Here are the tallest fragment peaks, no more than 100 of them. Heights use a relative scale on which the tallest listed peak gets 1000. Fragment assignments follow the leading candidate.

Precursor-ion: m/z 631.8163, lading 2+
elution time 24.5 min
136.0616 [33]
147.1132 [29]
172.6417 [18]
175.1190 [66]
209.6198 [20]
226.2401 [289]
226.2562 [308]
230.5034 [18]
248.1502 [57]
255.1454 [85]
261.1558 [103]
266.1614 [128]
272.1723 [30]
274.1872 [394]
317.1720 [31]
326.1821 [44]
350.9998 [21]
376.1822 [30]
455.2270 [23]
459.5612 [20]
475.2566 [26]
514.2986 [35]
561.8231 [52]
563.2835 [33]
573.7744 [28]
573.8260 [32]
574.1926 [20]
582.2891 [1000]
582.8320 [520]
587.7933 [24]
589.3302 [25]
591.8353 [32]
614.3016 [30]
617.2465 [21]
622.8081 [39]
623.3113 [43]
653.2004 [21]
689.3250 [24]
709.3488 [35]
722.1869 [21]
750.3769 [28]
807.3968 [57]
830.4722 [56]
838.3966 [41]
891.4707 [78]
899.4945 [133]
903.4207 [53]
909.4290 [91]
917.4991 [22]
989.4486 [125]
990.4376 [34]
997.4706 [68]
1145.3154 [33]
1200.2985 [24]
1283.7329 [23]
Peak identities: 175.1190 (y1) | 248.1502 (b2-H2O) | 266.1614 (b2) | 274.1872 (y2) | 514.2986 (y9-H3PO4++) | 563.2835 (y9++) | 582.8320 (precursor-H3PO4++) | 589.3302 (y5) | 622.8081 (precursor-H2O++) | 623.3113 (precursor-H2O++ isotope) | 830.4722 (y7) | 891.4707 (b8-H3PO4) | 899.4945 (y8-H3PO4) | 989.4486 (b8) | 997.4706 (y8)
Best match: HKS[Phospho]LQTVDVR
ID confidence: 99%
Runners-up: none found
PTMs: phosphorylation on S3; Molecular formula: C50H88N17O19P; Calculated monoisotopic mass: 1261.6180 Da; Precursor error: +0.0 ppm; Explained intensity: 38%; Residues whose order the peaks leave open: L4-Q5, T6-D8

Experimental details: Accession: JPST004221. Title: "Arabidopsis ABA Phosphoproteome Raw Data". The specimen is from Arabidopsis thaliana. Sample details: strain: Col-0; genotype: wild type; material: root; treatment: abscisic acid (ABA); dose: 50 µM; time: 0 min; extract: phosphopeptide enrichment (HAMMOC). The enzyme used for digestion was trypsin. MS/MS on Q Exactive, fragmentation by HCD.